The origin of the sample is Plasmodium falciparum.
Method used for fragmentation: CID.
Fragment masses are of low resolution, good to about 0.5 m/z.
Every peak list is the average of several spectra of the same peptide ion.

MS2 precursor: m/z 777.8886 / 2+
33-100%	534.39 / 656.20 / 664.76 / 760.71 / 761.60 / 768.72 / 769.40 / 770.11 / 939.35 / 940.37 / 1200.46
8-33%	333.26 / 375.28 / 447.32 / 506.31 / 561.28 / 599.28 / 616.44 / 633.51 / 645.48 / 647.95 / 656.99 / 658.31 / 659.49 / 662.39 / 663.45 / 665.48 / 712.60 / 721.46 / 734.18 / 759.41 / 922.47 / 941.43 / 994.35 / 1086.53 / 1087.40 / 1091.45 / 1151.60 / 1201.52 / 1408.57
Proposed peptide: ILQNFYTNNNWK [0.99]
Mods: none | Calculated mass: 1553.7627 Da | Intensity explained: 44% | Cleavages seen: 9 of 11 | Stretches of unproven order: Y6-N8
Ion assignments:
* 333.26 = y2
* 447.32 = y3
* 561.28 = y4
* 599.28 = b5-NH3
* 616.44 = b5
* 658.31 = y5-NH3
* 664.76 = y10^2
* 721.46 = y11^2
* 759.41 = y6-NH3
* 768.72 = prec-H2O^2
* 922.47 = y7-NH3
* 939.35 = y7
* 940.37 = y7 M+1
* 994.35 = b8
* 1086.53 = y8
* 1087.40 = y8 M+1
* 1091.45 = b9-NH3
* 1200.46 = y9
* 1201.52 = y9 M+1
* 1408.57 = b11